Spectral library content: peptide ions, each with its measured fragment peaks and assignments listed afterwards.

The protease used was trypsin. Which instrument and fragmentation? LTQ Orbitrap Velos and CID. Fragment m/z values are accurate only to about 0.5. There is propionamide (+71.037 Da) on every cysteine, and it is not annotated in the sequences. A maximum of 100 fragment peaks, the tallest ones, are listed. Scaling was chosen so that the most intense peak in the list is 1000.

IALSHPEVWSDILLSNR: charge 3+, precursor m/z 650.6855
	289.2 36 = y2
	359.2 31 = y3-NH3
	376.2 287 = y3
	489.3 625 = y4
	490.2 51 = y4+i
	503.4 41
	508.4 37
	517.5 42
	537.5 33
	542.4 35
	552.1 59
	561.1 47
	564.6 36
	578.6 35
	579.5 37
	583.2 56
	584.4 53
	587.4 48
	593.6 34
	602.4 491 = y5
	603.5 76 = y5+i
	606.6 33
	609.6 60
	618.3 371 = b11^2
	619.0 171
	620.1 35
	621.5 80
	622.6 42
	628.5 31
	629.5 31
	630.5 42
	632.5 88
	633.4 152
	634.3 46
	636.4 70
	637.3 47
	638.7 288
	639.7 47
	641.7 62
	660.8 85
	661.5 37
	666.1 91 = b12-H2O^2 or y11^2
	675.1 785 = b12^2
	677.5 43
	678.6 56
	679.4 39
	692.7 40
	693.6 40
	694.8 33
	699.4 50
	703.7 43
	704.5 43
	708.5 37
	714.8 51
	715.5 51 = y6
	717.6 135
	721.8 36
	722.4 55
	723.1 32
	724.6 40
	729.2 32
	730.6 70
	731.6 1000 = b13^2
	734.7 63
	743.7 138
	744.5 38
	773.8 32
	774.8 47
	776.4 43
	777.7 38
	778.8 63
	779.7 48
	780.8 36
	788.2 605 = b14^2
	789.2 32
	790.3 43
	798.8 57
	799.6 62
	807.8 112
	808.6 41
	817.8 43
	822.4 71
	823.1 58
	830.6 61 = y7
	831.7 269 = b15^2
	847.6 71
	861.1 59
	862.3 50
	875.3 45
	883.8 152 = y15^2
	889.0 36
	917.7 52
	918.9 48
	919.7 32
	924.7 32
	1033.6 33 = b9
	1235.7 167 = b11
	1236.7 49 = b11+i
	1348.9 61
	1349.7 37
Conf.: almost certain, 99%

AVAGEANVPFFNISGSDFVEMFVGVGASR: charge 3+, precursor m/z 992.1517
	333.3 70 = y3
	390.3 157 = y4
	506.2 62
	546.3 342 = y6
	610.5 62
	632.4 65
	645.5 111 = y7
	650.1 81 = y12^2
	695.5 65 = b8-NH3
	712.5 346 = b8
	713.5 69 = b8+i
	763.4 83
	792.6 193 = y8
	811.9 63
	818.5 65
	866.7 74
	900.9 98
	907.1 73
	912.5 70 = b18^2
	914.5 62
	916.2 77
	923.9 121
	935.5 81
	940.0 148
	943.0 174
	948.8 150
	959.2 72
	962.2 119 = b19^2
	965.3 212
	969.7 126
	971.8 196
	974.5 416
	983.7 69
	1010.6 83
	1026.6 86 = b20^2
	1052.6 74 = y10
	1054.6 67
	1070.1 73
	1073.5 83
	1092.6 246
	1096.8 77
	1098.0 69
	1103.4 101
	1104.7 109
	1112.5 184
	1113.7 77
	1114.8 79
	1123.6 228
	1130.5 59
	1132.5 1000 = y21^2
	1133.2 159
	1133.8 75 = y11-H2O
	1144.0 79
	1150.5 93
	1152.8 82
	1165.9 199 = b22^2
	1172.6 66 = y22-H2O^2
	1181.9 125 = y22^2
	1192.5 68
	1193.4 86
	1195.6 64
	1199.5 93
	1203.2 89
	1210.6 63
	1215.6 681 = b23^2
	1216.5 164
	1217.8 165 = b12
	1239.3 76
	1240.7 153
	1242.1 60
	1243.8 379 = b24^2
	1244.7 67
	1249.0 81
	1255.8 74
	1258.7 104
	1259.8 63
	1272.7 76
	1274.1 97 = y24^2
	1292.6 121
	1293.6 740
	1304.7 95
	1312.9 75
	1322.1 442 = b26^2
	1330.7 138 = b13
	1335.6 85
	1340.6 158
	1357.6 324 = b27^2
	1375.7 73
	1386.3 86
	1401.2 164
	1402.9 64 = y27^2
	1472.0 175
	1476.7 70
	1568.8 84
	1618.4 76
	1626.9 85 = y16-H2O
	1645.0 59 = y16
	1719.0 116
	1775.2 72
	1873.9 71
Conf.: almost certain, 99%

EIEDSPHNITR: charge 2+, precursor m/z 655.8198
	228.1 11
	276.1 22 = y2
	320.8 20 = y5^2
	369.3 17
	389.3 16 = y3
	412.9 30 = y7^2
	469.3 15
	470.3 27
	503.3 39 = y4
	526.0 60 = y9-H2O^2
	533.0 12
	534.9 87 = y9^2
	541.9 116
	556.2 35 = b5-H2O
	574.2 21 = b5
	591.3 25 = y10^2
	596.5 11
	598.4 11
	628.7 14
	629.6 10
	637.7 114
	638.4 128
	639.4 12
	640.5 23 = y5
	647.0 1000 = precursor-H2O^2
	647.8 17
	719.4 15
	737.4 156 = y6
	738.4 42 = y6+i
	790.4 14
	808.3 13
	824.5 73 = y7
	825.4 20 = y7+i
	884.5 21
	904.4 12
	922.5 11
	939.5 58 = y8
	940.5 14 = y8+i
	1017.6 20
	1018.6 12
	1035.6 12
	1068.5 37 = y9
	1069.6 23 = y9+i
	1082.6 50
	1083.6 27
	1118.5 10
	1136.7 11
Conf.: almost certain, 99%

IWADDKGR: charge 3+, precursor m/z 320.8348
	129.0 13
	141.1 28
	172.2 22
	180.7 48
	187.1 16
	226.2 10
	229.4 72
	232.1 44 = y2
	238.2 842 = y4^2
	248.7 80
	262.8 50
	272.1 51 = a2
	277.2 10
	295.7 26 = y5^2
	300.2 146 = b2
	301.2 24
	302.2 12
	303.1 26
	304.0 12
	306.1 12
	308.5 38
	309.3 10
	311.4 15
	312.3 15
	313.4 10
	331.3 541 = y6^2
	338.2 18
	360.3 16
	371.3 12
	373.2 12
	375.4 28
	396.2 26
	415.6 57
	416.4 28
	424.4 1000 = y7^2
	425.1 19
	428.3 11
	430.4 14
	437.3 60
	438.2 11
	475.3 13
	486.2 176 = b4
	487.2 45 = b4+i
Conf.: almost certain, 99%

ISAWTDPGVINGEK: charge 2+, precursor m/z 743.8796
	428.1 10
	430.3 29
	447.3 23 = y4
	458.3 26 = b4
	541.2 26 = b5-H2O
	559.5 13
	560.4 51 = y5
	561.4 11 = y5+i
	587.3 10
	601.6 129
	602.4 36
	604.4 13
	608.4 42 = y11^2
	630.6 14
	632.6 32
	633.5 14
	635.0 59
	637.5 12
	641.5 1000
	642.3 85
	643.9 49 = y12^2
	646.3 13
	651.4 41
	656.3 45 = b6-H2O
	658.9 11
	673.6 18
	674.4 99 = b6
	675.4 13 = b6+i
	676.5 11
	678.6 18
	680.5 16
	685.4 10
	687.5 15
	691.4 12
	716.7 18
	725.6 32
	726.5 32
	734.8 42
	795.5 25 = y8-H2O
	796.4 15
	813.5 302 = y8
	814.5 62 = y8+i
	882.5 43
	883.5 18
	909.5 12
	927.5 41 = b9
	928.6 143 = y9
	929.5 33 = y9+i
	1004.6 10
	1013.6 20
	1029.6 181 = y10
	1030.6 45 = y10+i
	1040.5 24 = b10
	1045.6 14
	1201.6 23
	1202.6 27
	1215.7 44 = y11
	1216.7 14 = y11+i
	1281.7 14
	1286.7 17
Conf.: almost certain, 99%